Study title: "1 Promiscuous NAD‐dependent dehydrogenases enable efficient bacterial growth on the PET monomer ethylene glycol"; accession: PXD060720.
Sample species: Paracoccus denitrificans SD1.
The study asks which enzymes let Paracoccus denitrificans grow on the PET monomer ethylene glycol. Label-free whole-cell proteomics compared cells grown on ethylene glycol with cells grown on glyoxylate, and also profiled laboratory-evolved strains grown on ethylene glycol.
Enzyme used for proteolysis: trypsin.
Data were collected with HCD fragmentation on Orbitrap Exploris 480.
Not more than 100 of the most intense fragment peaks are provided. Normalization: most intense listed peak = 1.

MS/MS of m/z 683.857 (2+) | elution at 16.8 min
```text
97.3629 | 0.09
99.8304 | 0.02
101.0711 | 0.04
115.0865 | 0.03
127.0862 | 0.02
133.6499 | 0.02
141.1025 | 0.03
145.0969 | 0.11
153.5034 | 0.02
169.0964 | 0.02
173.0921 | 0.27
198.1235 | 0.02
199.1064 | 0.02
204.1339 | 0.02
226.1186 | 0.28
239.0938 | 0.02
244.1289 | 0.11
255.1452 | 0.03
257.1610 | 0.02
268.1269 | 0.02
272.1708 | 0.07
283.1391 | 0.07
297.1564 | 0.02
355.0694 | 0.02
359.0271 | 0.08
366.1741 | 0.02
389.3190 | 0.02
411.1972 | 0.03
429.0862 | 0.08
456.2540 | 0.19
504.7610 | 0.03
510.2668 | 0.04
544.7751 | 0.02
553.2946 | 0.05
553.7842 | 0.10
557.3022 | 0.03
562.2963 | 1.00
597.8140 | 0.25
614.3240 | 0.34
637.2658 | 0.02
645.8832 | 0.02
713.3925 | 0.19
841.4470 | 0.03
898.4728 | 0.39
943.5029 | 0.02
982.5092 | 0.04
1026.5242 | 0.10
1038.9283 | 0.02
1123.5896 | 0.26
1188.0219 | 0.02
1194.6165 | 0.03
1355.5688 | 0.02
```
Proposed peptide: TAAPQGQVGTPSPR - 99%
Chemical formula: C57H95N19O20; Explained intensity: 86%; Backbone bonds with an ion: 10 of 13; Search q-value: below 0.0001; From protein: TonB family protein (Pden_0725, A1AZZ3); Protein positions: 178-191; Organism: Paracoccus denitrificans; Precursor neutral mass: 1365.699 Da; Order taken from the database: T1-A2, P11-S12, P13-R14
What each peak is:
* 101.0711 = imm Q
* 141.1025 = internal-AP-CO
* 145.0969 = a2+
* 169.0964 = internal-AP
* 173.0921 = b2+
* 199.1064 = internal-TP
* 226.1186 = b3-H2O+
* 244.1289 = b3+
* 255.1452 = y2-NH3+
* 272.1708 = y2+
* 283.1391 = internal-PQG
* 297.1564 = internal-APQ
* 411.1972 = internal-PQGQ
* 456.2540 = y4+
* 504.7610 = y10-H2O++
* 510.2668 = internal-PQGQV
* 553.2946 = y11-H2O++
* 553.7842 = y11-NH3++
* 557.3022 = y5+
* 562.2963 = y11++
* 597.8140 = y12++
* 614.3240 = y6+
* 713.3925 = y7+
* 841.4470 = y8+
* 898.4728 = y9+
* 1026.5242 = y10+
* 1123.5896 = y11+
* 1194.6165 = y12+